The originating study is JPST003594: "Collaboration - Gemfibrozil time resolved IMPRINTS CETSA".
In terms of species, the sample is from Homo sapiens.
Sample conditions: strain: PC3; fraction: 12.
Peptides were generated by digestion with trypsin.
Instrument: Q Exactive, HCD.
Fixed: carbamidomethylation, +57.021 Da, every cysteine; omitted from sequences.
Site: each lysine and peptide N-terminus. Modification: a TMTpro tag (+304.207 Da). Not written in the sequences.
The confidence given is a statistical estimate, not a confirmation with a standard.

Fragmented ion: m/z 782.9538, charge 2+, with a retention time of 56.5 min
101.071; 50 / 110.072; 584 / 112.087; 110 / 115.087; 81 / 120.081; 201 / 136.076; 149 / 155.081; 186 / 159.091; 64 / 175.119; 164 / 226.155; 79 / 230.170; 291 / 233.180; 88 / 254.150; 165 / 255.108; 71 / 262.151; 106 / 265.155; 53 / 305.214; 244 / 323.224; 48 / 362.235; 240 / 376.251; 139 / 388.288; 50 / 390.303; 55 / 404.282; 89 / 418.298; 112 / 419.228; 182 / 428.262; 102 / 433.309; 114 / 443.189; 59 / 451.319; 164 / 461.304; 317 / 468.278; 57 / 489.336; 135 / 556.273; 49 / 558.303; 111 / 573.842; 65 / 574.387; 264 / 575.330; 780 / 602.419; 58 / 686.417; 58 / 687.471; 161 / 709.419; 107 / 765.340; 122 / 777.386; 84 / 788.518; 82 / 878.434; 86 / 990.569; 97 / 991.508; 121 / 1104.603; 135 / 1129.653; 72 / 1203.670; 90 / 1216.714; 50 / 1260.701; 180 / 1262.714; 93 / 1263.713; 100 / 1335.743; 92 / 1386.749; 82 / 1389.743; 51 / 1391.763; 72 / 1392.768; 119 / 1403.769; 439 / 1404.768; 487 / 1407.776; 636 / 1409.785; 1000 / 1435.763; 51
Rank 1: GVILTSDRPGVF - 0.99
Formula: C65[13C]7H118N16[15N]2O20; Precursor error: -0.9 ppm; Share of listed intensity explained: 35%; Backbone bonds with an ion: 8 of 11; Protein: Enoyl-CoA delta isomerase 1, mitochondrial (ECI1, P42126); Protein positions: 93-104; Taxon: Homo sapiens; Precursor neutral mass: 1563.893 Da; Peptide ends: one end was not made by the enzyme; Residues whose order the peaks leave open: S6-D7, P9-G10, V11-F12
Labelled peaks: y2 265.155, y4 419.228, y5 575.330, y7 777.386, y8 878.434, y10 1104.603, y11 1203.670, b1 362.235, b2 461.304, b3 574.387, b4 687.471, b5 788.518, b7 990.569, b8++ 573.842, y5-NH3 558.303, b8-NH3 1129.653, a2 433.309, int PGV 254.150, R-NH3 immonium 112.087, F immonium 120.081, cleaved tag 305.214